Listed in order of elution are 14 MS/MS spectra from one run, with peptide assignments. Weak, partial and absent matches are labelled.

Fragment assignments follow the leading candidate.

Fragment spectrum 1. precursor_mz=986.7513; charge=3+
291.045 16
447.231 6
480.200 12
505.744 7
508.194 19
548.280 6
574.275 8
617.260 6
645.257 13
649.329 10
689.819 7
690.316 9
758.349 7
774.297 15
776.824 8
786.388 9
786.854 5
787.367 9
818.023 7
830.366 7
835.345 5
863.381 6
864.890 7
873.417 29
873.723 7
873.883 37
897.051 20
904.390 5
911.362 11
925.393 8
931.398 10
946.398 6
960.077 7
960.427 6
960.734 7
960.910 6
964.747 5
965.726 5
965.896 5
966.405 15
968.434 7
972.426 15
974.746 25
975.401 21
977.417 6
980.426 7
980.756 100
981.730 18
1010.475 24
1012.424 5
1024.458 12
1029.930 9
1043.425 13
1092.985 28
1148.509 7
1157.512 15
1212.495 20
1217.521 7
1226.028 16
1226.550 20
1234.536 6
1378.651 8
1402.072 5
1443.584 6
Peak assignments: no ion series assigned
Candidate peptides: no confident match
Observed mass: 2957.232 Da

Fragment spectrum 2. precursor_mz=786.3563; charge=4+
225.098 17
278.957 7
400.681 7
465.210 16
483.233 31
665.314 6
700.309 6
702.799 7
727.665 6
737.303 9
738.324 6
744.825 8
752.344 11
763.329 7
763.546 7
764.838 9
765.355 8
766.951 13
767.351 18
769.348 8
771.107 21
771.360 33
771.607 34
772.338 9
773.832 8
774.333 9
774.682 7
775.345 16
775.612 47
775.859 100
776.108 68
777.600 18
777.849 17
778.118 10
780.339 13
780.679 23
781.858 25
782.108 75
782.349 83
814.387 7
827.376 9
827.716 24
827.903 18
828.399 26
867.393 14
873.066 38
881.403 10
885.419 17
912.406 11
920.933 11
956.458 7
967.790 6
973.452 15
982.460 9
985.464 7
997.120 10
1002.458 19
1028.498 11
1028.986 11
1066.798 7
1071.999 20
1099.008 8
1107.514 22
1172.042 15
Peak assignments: no ion series assigned
Candidate peptides: not identified
Observed mass: 3141.396 Da

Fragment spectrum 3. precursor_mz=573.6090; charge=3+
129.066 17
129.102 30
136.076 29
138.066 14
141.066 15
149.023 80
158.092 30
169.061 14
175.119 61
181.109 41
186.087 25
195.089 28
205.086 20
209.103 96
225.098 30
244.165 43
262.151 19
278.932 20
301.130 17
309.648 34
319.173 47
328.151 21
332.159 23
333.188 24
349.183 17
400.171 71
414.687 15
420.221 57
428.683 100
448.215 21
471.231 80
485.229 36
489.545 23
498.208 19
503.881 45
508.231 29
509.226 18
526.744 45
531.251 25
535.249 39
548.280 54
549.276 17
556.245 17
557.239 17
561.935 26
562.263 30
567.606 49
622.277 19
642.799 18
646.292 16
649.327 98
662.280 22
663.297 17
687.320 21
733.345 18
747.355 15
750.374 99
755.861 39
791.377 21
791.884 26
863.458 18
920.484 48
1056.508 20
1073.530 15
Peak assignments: 175.119 = y1 +R | 262.151 = y2 +S | 319.173 = y3 +G | 420.221 = y4 +T | 548.280 = y5 +Q | 649.327 = y6 +T | 750.374 = y7 +T | 863.458 = y8 +L | 920.484 = y9 +G | 1073.530 = y10 +H(ox) | 755.861 = y13²⁺ +HYH | 791.377 = y14²⁺ +A | 209.103 = b2 +HA | 509.226 = b4 +HY | 646.292 = b5 +H | 400.171 = b6²⁺ +H(ox) | 428.683 = b7²⁺ +G | 485.229 = b8²⁺ +L | 158.092 = y1-NH3 | 531.251 = y5-NH3 | 733.345 = y7-NH3 | 1056.508 = y10-NH3 | 747.355 = y13-NH3²⁺ | 328.151 = b3-H2O | 526.744 = b9-H2O²⁺ | 181.109 = a2 | 567.606 = parent-H2O³⁺ | 301.130 = int(HY) | 136.076 = immonium Y | 791.884 = y14²⁺+i
Candidate peptides:
- HAHYHH(ox)GLTTQTGSR: 65%
- HAHYH(ox)HGLTTQTGSR: 10%
The fragments leave the site open.
Observed mass: 1717.805 Da

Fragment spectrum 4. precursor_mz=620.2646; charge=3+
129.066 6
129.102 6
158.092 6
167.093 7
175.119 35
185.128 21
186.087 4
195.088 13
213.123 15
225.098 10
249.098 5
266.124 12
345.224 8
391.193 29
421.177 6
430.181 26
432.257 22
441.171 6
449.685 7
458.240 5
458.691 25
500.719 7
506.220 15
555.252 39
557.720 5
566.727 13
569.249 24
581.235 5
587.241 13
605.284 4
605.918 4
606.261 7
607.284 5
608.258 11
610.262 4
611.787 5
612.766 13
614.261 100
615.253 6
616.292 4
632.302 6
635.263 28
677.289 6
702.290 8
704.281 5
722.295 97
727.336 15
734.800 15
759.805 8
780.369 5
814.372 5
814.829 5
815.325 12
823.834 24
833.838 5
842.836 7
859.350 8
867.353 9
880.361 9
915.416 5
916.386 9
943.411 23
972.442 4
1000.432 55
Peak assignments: 175.119 = y1 +R | 391.193 = y3 +SE | 506.220 = y4 +D | 635.263 = y5 +E | 722.295 = y6 +S | 859.350 = y7 +H | 430.181 = y7²⁺ | 458.691 = y8²⁺ +G | 566.727 = y10²⁺ +SE | 702.290 = y12²⁺ +RD | 759.805 = y13²⁺ +D | 823.834 = y14²⁺ +Q | 867.353 = y15²⁺ +S | 213.123 = b2 +(+26)-VS | 727.336 = b6 | 814.372 = b7 +S | 943.411 = b8 +E | 1000.432 = b9 +G | 500.719 = b9²⁺ | 569.249 = b10²⁺ +H | 612.766 = b11²⁺ +S | 677.289 = b12²⁺ +E | 734.800 = b13²⁺ +D | 842.836 = b15²⁺ +SE | 158.092 = y1-NH3 | 704.281 = y6-H2O | 421.177 = y7-H2O²⁺ | 449.685 = y8-H2O²⁺ | 557.720 = y10-H2O²⁺ | 814.829 = y14-H2O²⁺ | 815.325 = y14-NH3²⁺ | 833.838 = b15-H2O²⁺ | 185.128 = a2 | 915.416 = a8 | 972.442 = a9 | 614.261 = parent-H2O³⁺ | 167.093 = int(GH-CO) | 195.088 = int(GH) | 225.098 = int(HS)
Candidate peptides:
- (+26)-VSQDRDSEGHSEDSER: 85%
From protein: Filaggrin (FLG, P20930) | Observed mass: 1857.772 Da

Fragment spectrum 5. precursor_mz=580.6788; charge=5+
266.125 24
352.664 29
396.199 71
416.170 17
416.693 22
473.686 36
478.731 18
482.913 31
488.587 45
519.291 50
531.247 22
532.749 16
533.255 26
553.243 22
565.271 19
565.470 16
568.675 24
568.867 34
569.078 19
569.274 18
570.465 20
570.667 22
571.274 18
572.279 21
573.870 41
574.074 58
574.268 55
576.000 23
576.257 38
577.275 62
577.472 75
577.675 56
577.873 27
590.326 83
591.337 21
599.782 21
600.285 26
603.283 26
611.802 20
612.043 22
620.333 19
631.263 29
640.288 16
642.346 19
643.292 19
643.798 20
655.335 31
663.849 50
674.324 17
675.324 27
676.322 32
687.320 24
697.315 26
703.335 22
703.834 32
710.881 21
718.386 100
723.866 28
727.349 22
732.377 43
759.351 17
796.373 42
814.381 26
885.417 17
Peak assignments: 519.291 = y5 | 590.326 = y6 +A | 718.386 = y7 +Q | 676.322 = y14²⁺ | 703.335 = b6 | 577.275 = parent-NH3⁵⁺ | 577.472 = parent-NH3⁵⁺+i | 577.675 = parent-NH3⁵⁺+2i | 577.873 = parent-NH3⁵⁺+3i
Candidate peptides:
- HGSRHQLQ(deam)SADSSRHSGTGHGQASSAVR: 35%
- HGSRHQLQSADSSRHSGTGHGQASSAVR via the M+1 peak: 10%
- HGSRHQ(deam)LQSADSSRHSGTGHGQASSAVR: 10%
- HGSRHQLQSADSSRHSGTGHGQ(deam)ASSAVR: 5%
A deamidated peptide is hard to tell from a heavier isotope of the unmodified one.
Observed mass: 2898.358 Da

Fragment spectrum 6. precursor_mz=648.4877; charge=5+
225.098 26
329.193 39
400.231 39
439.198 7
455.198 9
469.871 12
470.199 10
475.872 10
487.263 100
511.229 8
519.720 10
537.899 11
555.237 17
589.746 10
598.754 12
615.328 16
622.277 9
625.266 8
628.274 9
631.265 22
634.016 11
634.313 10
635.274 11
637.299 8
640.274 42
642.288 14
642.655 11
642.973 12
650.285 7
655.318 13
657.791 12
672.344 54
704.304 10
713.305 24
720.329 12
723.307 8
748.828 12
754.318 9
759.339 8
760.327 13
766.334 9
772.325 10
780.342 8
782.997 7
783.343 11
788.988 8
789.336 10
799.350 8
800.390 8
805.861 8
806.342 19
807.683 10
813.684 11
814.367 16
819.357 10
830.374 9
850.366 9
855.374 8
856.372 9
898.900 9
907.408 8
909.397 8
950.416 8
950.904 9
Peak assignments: 329.193 = y3 +GPR | 400.231 = y4 +A | 487.263 = y5 +S | 615.328 = y6 +Q | 672.344 = y7 +G | 800.390 = y8 +Q | 814.367 = y16²⁺ | 907.408 = y18²⁺ +AD | 225.098 = b2 +HS | 635.274 = b5 +WSH | 772.325 = b6 +H | 909.397 = b7 +H | 455.198 = b7²⁺ | 519.720 = b8²⁺ +E | 555.237 = b9²⁺ +A | 598.754 = b10²⁺ +S | 713.305 = b12²⁺ +TQ | 475.872 = b12³⁺ | 748.828 = b13²⁺ +A | 806.342 = b14²⁺ +D | 537.899 = b14³⁺ | 813.684 = b22³⁺ | 856.372 = b23³⁺ +Q | 655.318 = y7-NH3 | 805.861 = y16-NH3²⁺ | 898.900 = y18-NH3²⁺ | 754.318 = b6-H2O | 589.746 = b10-H2O²⁺ | 640.274 = b11-H2O²⁺ | 704.304 = b12-H2O²⁺
Candidate peptides:
- HSWSHHHEASTQADSSR(cit)HSQSGQGQSAGPR: 85%
- HSWSHHHEASTQADSSRHSQ(deam)SGQGQSAGPR: 10%
The fragments leave the site open.
Formula: C130H192N50O49 | From protein: Filaggrin (FLG, P20930) | Observed mass: 3237.402 Da

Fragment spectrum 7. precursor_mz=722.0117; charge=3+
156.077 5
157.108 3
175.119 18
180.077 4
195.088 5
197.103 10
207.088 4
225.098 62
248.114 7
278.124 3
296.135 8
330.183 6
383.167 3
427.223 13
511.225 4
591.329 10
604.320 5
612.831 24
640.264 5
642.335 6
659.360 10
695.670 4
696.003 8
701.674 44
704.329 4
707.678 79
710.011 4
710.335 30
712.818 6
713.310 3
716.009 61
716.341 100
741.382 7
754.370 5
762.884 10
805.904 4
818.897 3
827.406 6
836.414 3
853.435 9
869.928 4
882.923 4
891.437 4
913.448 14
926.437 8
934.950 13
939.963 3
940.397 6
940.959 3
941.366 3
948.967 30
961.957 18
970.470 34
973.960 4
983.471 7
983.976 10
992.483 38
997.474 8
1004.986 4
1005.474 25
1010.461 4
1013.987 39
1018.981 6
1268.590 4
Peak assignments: 175.119 = y1 +R | 659.360 = y6 | 330.183 = y6²⁺ | 853.435 = y8 +GH | 427.223 = y8²⁺ | 612.831 = y11²⁺ +TIR(cit) | 762.884 = y14²⁺ +GQD | 827.406 = y15²⁺ +E | 891.437 = y16²⁺ +Q | 934.950 = y17²⁺ +S | 970.470 = y18²⁺ +A | 1013.987 = y19²⁺ +S | 225.098 = b2 +HS | 296.135 = b3 +A | 383.167 = b4 +S | 511.225 = b5 +Q | 640.264 = b6 +E | 157.108 = y1-H2O | 642.335 = y6-NH3 | 836.414 = y8-NH3 | 604.320 = y11-NH3²⁺ | 754.370 = y14-NH3²⁺ | 818.897 = y15-NH3²⁺ | 882.923 = y16-NH3²⁺ | 926.437 = y17-NH3²⁺ | 961.957 = y18-NH3²⁺ | 1004.986 = y19-H2O²⁺ | 1005.474 = y19-NH3²⁺ | 207.088 = b2-H2O | 278.124 = b3-H2O | 197.103 = a2 | 716.009 = parent-H2O³⁺ | 716.341 = parent-NH3³⁺ | 195.088 = int(GH)
Candidate peptides:
- HSASQEGQDTIR(cit)GHPGSSRR: 80%
Observed mass: 2163.013 Da

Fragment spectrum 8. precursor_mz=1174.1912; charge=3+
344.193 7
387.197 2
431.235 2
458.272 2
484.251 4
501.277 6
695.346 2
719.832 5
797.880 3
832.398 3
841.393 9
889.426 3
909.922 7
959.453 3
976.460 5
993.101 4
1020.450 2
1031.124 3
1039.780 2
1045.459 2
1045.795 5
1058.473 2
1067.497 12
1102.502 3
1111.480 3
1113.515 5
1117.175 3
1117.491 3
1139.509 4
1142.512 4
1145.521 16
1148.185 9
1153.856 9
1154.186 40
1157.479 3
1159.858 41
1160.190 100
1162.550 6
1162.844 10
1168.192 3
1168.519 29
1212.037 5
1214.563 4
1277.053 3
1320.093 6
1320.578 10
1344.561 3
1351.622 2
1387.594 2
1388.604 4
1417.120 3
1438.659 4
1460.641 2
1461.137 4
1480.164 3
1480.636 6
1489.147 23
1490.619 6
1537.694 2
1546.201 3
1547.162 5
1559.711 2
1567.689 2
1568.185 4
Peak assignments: 431.235 = y4 | 695.346 = y6 +TY | 832.398 = y7 +H | 889.426 = y8 +G | 976.460 = y9 +S | 1113.515 = y10 +H | 1214.563 = y11 +T | 1351.622 = y12 +H | 1438.659 = y13 +S | 719.832 = y13²⁺ | 797.880 = y15²⁺ +GV | 841.393 = y16²⁺ +S | 909.922 = y17²⁺ +H | 959.453 = y18²⁺ +V | 1067.497 = y20²⁺ +SE | 1168.519 = y22²⁺ +SD | 1212.037 = y23²⁺ +S | 1320.093 = y25²⁺ +SE | 1388.604 = y26²⁺ +H | 1417.120 = y27²⁺ +G | 1460.641 = y28²⁺ +S | 1489.147 = y29²⁺ +G | 484.251 = b10²⁺ | 1058.473 = y20-H2O²⁺ | 1480.636 = y29-NH3²⁺ | 1461.137 = y28²⁺+i
Candidate peptides:
- TAGRRGSGHSESSDSEVHSGVSHTHSGHTYGQAR via the M+2 peak: 90%
Formula: C140H216N54O54 | From protein: Filaggrin-2 (FLG2, Q5D862) | Observed mass: 3519.552 Da (M+2 peak)

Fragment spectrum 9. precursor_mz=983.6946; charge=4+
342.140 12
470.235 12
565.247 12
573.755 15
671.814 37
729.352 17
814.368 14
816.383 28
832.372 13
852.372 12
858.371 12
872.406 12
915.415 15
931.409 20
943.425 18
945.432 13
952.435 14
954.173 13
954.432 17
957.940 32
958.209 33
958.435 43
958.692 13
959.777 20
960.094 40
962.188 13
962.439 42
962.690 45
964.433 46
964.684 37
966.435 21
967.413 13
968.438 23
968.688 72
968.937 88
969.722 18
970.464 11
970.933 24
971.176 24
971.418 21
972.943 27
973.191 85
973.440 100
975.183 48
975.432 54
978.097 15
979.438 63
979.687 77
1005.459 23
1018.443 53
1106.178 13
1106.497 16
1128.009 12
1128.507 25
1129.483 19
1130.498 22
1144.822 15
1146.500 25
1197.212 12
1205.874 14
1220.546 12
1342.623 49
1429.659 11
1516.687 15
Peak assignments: 1516.687 = y13 | 958.435 = b8 | 814.368 = y14-H2O²⁺ | 962.439 = b16-H2O²⁺
Candidate peptides:
- EEESIQEIQRVLENDENVEEGNEEEDLEEDIPK via the M+3 peak: 10%
- EEESIQEIQRVLENDEN(deam)VEEGNEEEDLEEDIPK via the M+2 peak: 10%
- EEESIQEIQRVLEN(deam)DENVEEGNEEEDLEEDIPK via the M+2 peak: 10%
- EEESIQEIQRVLENDENVEEGN(deam)EEEDLEEDIPK via the M+2 peak: 5%
A deamidated peptide is hard to tell from a heavier isotope of the unmodified one.
Observed mass: 3930.749 Da (M+3 peak)

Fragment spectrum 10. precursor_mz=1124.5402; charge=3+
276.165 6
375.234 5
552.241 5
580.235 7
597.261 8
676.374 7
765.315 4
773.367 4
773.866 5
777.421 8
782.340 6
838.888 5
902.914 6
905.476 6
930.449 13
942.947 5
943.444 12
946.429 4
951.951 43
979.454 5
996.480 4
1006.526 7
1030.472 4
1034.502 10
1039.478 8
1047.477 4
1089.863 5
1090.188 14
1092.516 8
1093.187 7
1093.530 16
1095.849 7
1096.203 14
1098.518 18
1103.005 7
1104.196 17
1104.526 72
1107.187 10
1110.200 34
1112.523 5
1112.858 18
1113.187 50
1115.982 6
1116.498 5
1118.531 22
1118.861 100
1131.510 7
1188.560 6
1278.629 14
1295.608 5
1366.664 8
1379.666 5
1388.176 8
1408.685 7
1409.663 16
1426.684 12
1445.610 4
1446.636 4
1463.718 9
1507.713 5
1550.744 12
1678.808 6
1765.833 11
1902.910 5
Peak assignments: 276.165 = y2 +TR | 375.234 = y3 +V | 905.476 = y8 | 1006.526 = y9 +T | 1278.629 = y12 +GQS | 1463.718 = y14 +GQ | 1550.744 = y15 +S | 1678.808 = y16 +Q | 1765.833 = y17 +S | 1902.910 = y18 +H | 951.951 = y18²⁺ | 597.261 = b5 | 782.340 = b7 +GQ | 996.480 = b9 +TI | 942.947 = y18-H2O²⁺ | 943.444 = y18-NH3²⁺ | 580.235 = b5-NH3 | 765.315 = b7-NH3 | 979.454 = b9-NH3 | 1118.531 = parent-NH3³⁺ | 1118.861 = parent-NH3³⁺+i
Candidate peptides:
- QETTHGQTINTTRHSQSGQGQSTQ(deam)TGSRVTR via the M+1 peak: 85%
Formula: C132H220N50O54 | From protein: Filaggrin-2 (FLG2, Q5D862) | Observed mass: 3370.599 Da (M+1 peak)

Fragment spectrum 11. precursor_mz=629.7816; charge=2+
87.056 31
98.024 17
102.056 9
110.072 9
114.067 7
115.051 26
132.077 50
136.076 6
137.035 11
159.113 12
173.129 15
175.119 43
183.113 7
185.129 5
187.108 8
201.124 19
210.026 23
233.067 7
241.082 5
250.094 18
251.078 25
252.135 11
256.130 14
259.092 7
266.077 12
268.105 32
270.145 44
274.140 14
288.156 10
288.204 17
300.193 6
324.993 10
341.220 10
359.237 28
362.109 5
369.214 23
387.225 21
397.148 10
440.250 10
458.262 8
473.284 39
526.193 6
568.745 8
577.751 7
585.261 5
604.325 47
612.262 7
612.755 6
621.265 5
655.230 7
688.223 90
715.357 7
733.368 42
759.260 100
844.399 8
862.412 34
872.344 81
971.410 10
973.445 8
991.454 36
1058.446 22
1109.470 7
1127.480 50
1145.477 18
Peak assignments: 175.119 = y1 +R | 288.204 = y2 +L | 359.237 = y3 +A | 473.284 = y4 +N | 604.325 = y5 +M | 733.368 = y6 +E | 862.412 = y7 +E | 991.454 = y8 +E | 268.105 = b2 +NH(ox) | 397.148 = b3 +E | 526.193 = b4 +E | 655.230 = b5 +E | 715.357 = y6-H2O | 844.399 = y7-H2O | 973.445 = y8-H2O | 1127.480 = y9-NH3 | 250.094 = b2-H2O | 251.078 = b2-NH3 | 87.056 = a1 | 621.265 = parent-NH3²⁺ | 102.056 = immonium E | 110.072 = immonium H
Candidate peptides:
- NH(ox)EEEMNALR: 75%
Observed mass: 1257.549 Da

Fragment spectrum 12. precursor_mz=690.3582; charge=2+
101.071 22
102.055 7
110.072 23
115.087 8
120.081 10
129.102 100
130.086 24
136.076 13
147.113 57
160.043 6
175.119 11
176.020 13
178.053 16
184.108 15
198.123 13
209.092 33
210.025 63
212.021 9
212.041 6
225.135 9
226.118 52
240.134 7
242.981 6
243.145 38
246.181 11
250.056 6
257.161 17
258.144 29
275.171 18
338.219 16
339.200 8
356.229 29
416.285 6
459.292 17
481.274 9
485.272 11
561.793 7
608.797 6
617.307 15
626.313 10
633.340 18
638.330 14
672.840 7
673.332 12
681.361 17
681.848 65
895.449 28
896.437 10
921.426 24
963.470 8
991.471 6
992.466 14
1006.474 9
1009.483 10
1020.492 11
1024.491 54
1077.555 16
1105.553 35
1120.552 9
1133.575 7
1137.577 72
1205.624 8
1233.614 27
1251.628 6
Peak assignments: 147.113 = y1 +K | 275.171 = y2 +Q | 459.292 = y4 +AL | 895.449 = y8 | 1024.491 = y9 +E | 1137.577 = y10 +L | 633.340 = y11²⁺ +K | 243.145 = b2 +NK | 356.229 = b3 +L | 485.272 = b4 +E | 921.426 = b8 | 992.466 = b9 +A | 1105.553 = b10 +L | 1233.614 = b11 +Q | 617.307 = b11²⁺ | 129.102 = y1-H2O | 130.086 = y1-NH3 | 257.161 = y2-H2O | 258.144 = y2-NH3 | 1006.474 = y9-H2O | 1120.552 = y10-NH3 | 225.135 = b2-H2O | 226.118 = b2-NH3 | 338.219 = b3-H2O | 339.200 = b3-NH3 | 608.797 = b11-NH3²⁺ | 1077.555 = a10 | 681.361 = parent-H2O²⁺ | 681.848 = parent-NH3²⁺ | 101.071 = immonium Q | 102.055 = immonium E
Candidate peptides:
- NKLEGLEDALQK plus a sodium ion in place of a proton (+21.982 Da), site not determined: 90%
Observed mass: 1378.702 Da

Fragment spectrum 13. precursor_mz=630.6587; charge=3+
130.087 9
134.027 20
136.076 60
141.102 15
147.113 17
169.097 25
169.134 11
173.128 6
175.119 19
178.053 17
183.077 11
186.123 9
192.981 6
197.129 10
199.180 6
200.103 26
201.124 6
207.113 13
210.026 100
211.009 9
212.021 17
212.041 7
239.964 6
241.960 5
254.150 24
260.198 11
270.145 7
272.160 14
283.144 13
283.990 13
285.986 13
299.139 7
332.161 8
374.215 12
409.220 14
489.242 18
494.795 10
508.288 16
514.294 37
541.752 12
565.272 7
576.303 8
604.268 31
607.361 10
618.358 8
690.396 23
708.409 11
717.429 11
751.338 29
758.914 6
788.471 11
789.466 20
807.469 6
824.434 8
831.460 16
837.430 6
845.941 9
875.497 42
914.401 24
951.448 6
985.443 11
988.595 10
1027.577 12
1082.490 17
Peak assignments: 147.113 = y1 +K | 260.198 = y2 +L | 717.429 = y6 | 845.941 = y14²⁺ | 200.103 = b2 +AQ | 130.087 = y1-NH3 | 837.430 = y14-NH3²⁺ | 183.077 = b2-NH3
Candidate peptides:
- AQMVQ(deam)EDLEKTRAELK: 20%
- AQMVQEDLEKTR(cit)AELK: 5%
The fragments leave the site open.
Observed mass: 1888.954 Da

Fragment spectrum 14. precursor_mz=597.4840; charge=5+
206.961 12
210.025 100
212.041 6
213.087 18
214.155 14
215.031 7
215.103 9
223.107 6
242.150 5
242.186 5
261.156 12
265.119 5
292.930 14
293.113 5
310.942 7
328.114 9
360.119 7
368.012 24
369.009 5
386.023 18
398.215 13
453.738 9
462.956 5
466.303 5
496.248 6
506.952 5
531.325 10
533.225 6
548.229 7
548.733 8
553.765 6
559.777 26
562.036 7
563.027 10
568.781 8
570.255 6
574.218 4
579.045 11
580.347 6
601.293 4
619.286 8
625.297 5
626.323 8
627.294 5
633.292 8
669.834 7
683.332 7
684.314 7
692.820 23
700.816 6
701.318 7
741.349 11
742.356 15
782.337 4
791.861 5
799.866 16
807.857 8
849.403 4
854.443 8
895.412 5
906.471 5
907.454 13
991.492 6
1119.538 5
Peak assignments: 261.156 = y2 +NK | 398.215 = y3 +H | 626.323 = y5 +ID | 741.349 = y6 +D | 854.443 = y7 +L | 991.492 = y8 +H | 496.248 = y8²⁺ | 553.765 = y9²⁺ +D | 619.286 = y10²⁺ +M | 692.820 = y11²⁺ +F | 742.356 = y12²⁺ +V | 799.866 = y13²⁺ +D | 849.403 = y14²⁺ +V | 242.150 = b2 +QI | 568.781 = b10²⁺ | 684.314 = y11-NH3²⁺ | 466.303 = b4-NH3 | 580.347 = b5-NH3 | 906.471 = b8-H2O | 907.454 = b8-NH3 | 453.738 = b8-H2O²⁺ | 1119.538 = b10-NH3 | 559.777 = b10-H2O²⁺ | 633.292 = b11-H2O²⁺ | 214.155 = a2 | 328.114 = int(PDD) | 360.119 = int(PDM(ox)) | 574.218 = int(PDM(ox)VD)
Candidate peptides:
- QILKNPDDPDM(ox)VDVFMDHLDIDHNK via the M+3 peak: 95%
Formula: C128H198N34O44S2 | From protein: Filaggrin (FLG, P20930) | Observed mass: 2982.384 Da (M+3 peak)

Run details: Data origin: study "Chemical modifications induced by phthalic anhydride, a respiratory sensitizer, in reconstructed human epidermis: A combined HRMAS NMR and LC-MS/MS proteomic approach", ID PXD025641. Organism of origin: Homo sapiens. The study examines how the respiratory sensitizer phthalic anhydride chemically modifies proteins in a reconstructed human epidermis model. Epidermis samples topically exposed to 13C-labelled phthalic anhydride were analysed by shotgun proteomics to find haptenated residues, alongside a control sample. The sample: material: reconstructed human epidermis. Proteins were cut into peptides with trypsin. For these measurements the instrument was Q Exactive HF.